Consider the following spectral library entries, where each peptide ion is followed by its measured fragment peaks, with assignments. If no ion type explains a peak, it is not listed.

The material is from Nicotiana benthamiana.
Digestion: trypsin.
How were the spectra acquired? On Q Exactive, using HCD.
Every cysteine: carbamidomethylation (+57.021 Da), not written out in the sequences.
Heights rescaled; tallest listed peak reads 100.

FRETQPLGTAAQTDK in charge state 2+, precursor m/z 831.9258
262.1384 41 y2
363.1858 84 y3
491.2444 34 y4
542.2844 33 b10-H2O 2+
562.2819 79 y5
633.3171 32 y6
662.3251 97 b5
791.3938 30 y8
822.9161 78 p-H2O 2+
823.4130 100 p-NH3 2+
872.4509 57 b7
1001.5239 85 y10
1101.5665 43 b10
1144.6077 34 a11
1172.5972 66 b11
1300.6664 59 b12
1516.7234 41 b14
Conf.: firm, 99%

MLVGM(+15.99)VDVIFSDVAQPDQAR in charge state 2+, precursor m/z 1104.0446
175.1180 11 y1
205.0636 10 int(GM(+15.99))
217.1362 16 a2
245.1307 23 b2
246.1570 6 y2
304.1313 13 int(VGM(+15.99))
374.2144 22 y3
419.1610 9 int(GM(+15.99)VD)
548.2579 13 b5
586.2924 95 y5
617.2987 6 y11 2+
619.3267 7 a6
647.3242 10 b6
698.3551 6 b7-CH4SO
714.3524 22 y6
762.3483 17 b7
785.3877 31 y7
861.4202 17 b8
884.4566 24 y8
974.5059 10 b9
999.4882 14 y9
1086.5109 42 y10
1233.5813 100 y11
1346.6649 71 y12
1445.7401 18 y13
1560.7596 52 y14
1659.8151 20 y15
1799.8838 7 y17-CH4SO
1863.8755 8 y17
Conf.: firm, 99%

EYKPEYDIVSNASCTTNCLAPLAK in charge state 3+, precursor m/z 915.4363
202.0806 6 int(SN)
218.1487 16 y2
227.1029 9 int(PE)
282.1795 8 int(LAP)
428.2853 100 y4
499.3250 21 y5
505.1904 9 int(PEYD)
612.4054 8 y6
618.2723 9 int(PEYDI)
705.3325 8 b12 2+
772.4334 14 y7
886.4813 13 y8
907.3898 11 b7-H2O
925.4009 10 b7
987.5229 13 y9
1020.4612 13 b8-H2O
1038.4778 17 b8
1088.5688 18 y10
1119.5247 11 b9-H2O
1137.5414 15 b9
1248.6085 19 y11
1335.6371 25 y12
1338.6398 7 b11
1406.6769 8 y13
1607.7438 7 y15
Conf.: firm, 99%

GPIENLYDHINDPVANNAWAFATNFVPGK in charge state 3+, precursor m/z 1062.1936
155.0808 12 b2
159.0912 10 imm W
204.1341 13 y2
268.1646 7 b3
301.1868 100 y3
357.1779 6 int(IEN)
400.2558 8 y4
833.4559 10 y8
965.9598 7 b18-NH3 2+
974.4654 11 b18 2+
980.5172 20 y9
1051.5620 19 y10
1067.5170 6 b19 2+
1133.5712 12 y21-NH3 2+
1152.5736 8 b10
1237.6260 23 y11
1266.6008 6 b11
1308.6735 9 y12
1381.6390 21 b12
1422.7068 5 y13
1577.7631 14 b14
1648.8104 7 b15
Conf.: good, 90%